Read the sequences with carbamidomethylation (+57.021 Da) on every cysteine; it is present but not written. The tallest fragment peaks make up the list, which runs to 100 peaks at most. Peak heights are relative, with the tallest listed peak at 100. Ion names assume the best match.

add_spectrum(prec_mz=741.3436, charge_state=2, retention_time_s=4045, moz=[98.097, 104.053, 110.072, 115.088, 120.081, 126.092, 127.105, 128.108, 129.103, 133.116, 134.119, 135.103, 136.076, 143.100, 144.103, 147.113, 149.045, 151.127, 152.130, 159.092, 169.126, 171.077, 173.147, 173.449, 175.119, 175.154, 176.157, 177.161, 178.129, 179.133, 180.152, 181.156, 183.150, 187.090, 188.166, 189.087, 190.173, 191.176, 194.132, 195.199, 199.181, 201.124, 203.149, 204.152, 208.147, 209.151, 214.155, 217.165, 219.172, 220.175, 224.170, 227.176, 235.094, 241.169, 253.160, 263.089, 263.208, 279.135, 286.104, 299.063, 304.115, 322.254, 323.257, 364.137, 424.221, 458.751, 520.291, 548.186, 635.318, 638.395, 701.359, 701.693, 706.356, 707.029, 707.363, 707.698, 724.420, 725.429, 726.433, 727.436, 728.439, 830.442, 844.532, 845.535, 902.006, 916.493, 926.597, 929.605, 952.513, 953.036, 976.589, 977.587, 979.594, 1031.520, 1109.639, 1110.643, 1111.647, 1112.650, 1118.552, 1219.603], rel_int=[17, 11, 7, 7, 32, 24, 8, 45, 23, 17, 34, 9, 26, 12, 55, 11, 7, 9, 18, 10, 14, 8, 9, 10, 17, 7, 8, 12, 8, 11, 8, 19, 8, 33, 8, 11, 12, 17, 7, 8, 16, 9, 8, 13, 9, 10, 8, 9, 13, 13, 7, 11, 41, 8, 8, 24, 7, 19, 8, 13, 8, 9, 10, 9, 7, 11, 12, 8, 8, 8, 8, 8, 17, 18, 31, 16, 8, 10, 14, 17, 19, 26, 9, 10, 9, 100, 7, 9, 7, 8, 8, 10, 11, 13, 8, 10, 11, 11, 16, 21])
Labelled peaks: 175.119 -> y1 +R | 520.291 -> y4 +MLT | 635.318 -> y5 +D | 706.356 -> y6 +A | 916.493 -> y8 +PI | 458.751 -> y8++ | 1031.520 -> y9 +D | 1118.552 -> y10 +S | 1219.603 -> y11 +T | 263.089 -> b2 +MM | 364.137 -> b3 +T | 548.186 -> b5-H2O | 235.094 -> a2 | 286.104 -> TSD-H2O internal | 304.115 -> TSD internal | 104.053 -> immonium M
First choice: MMTSDPIADMLTR (prob. 90%)
Modifications: none | Calculated mass: 1480.6724 Da | Intensity explained: 23% | Bonds covered: 8 of 12 | Residues whose order the peaks leave open: P6-I7, M10-T12

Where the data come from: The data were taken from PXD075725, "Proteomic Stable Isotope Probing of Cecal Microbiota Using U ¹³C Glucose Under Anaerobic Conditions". Conditions of this sample: organism: mouse cecal microbiota; treatment: 100% U-13C glucose labelling; medium: deoxygenated M9 medium with 0.3 g/L sodium thioglycolate; setting: anaerobic incubation. Digestion was done with trypsin. The fragmentation method was HCD, and the measurements were made on Orbitrap Fusion Lumos.